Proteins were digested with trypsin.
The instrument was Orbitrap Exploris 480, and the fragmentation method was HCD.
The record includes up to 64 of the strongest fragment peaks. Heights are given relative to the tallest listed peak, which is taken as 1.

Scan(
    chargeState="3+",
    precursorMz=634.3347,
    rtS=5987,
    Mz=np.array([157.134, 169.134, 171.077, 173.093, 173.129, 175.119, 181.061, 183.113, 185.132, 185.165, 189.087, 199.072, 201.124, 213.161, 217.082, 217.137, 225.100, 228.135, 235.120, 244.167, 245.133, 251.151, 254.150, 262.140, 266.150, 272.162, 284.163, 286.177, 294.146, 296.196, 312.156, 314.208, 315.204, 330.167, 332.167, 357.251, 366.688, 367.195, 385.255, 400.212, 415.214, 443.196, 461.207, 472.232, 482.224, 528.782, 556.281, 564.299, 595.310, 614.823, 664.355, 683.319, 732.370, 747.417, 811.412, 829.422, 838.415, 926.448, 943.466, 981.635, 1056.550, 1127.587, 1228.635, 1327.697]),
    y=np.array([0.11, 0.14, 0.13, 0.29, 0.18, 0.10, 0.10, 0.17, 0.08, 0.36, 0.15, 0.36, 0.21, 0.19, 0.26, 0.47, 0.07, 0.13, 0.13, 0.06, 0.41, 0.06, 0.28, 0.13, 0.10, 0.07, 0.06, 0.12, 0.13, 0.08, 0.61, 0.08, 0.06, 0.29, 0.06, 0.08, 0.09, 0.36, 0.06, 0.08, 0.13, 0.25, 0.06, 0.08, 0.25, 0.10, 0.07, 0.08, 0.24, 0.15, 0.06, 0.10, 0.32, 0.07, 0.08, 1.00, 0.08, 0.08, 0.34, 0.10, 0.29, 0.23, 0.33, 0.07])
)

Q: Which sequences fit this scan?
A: ESLMLVTALNPHIGYDK
Est. probability: 0.99

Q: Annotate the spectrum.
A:
* 262.140 = y2
* 482.224 = y4
* 595.310 = y5
* 732.370 = y6
* 366.688 = y6²⁺
* 829.422 = y7
* 415.214 = y7²⁺
* 943.466 = y8
* 472.232 = y8²⁺
* 1056.550 = y9
* 528.782 = y9²⁺
* 1127.587 = y10
* 564.299 = y10²⁺
* 1228.635 = y11
* 614.823 = y11²⁺
* 1327.697 = y12
* 664.355 = y12²⁺
* 217.082 = b2
* 330.167 = b3
* 461.207 = b4
* 811.412 = y7-H2O
* 199.072 = b2-H2O
* 312.156 = b3-H2O
* 443.196 = b4-H2O
* 556.281 = b5-H2O
* 189.087 = a2
* 173.093 = int TA
* 173.129 = int SL-CO
* 183.113 = int SL-H2O
* 185.165 = int LV-CO
* 201.124 = int SL
* 213.161 = int LV
* 217.137 = int LM-CO
* 228.135 = int LN
* 235.120 = int PH
* 245.133 = int LM
* 251.151 = int HI
* 254.150 = int VTA-H2O
* 272.162 = int VTA
* 286.177 = int TAL
* 296.196 = int LVT-H2O
* 314.208 = int LVT
* 332.167 = int SLM
* 683.319 = int PHIGYD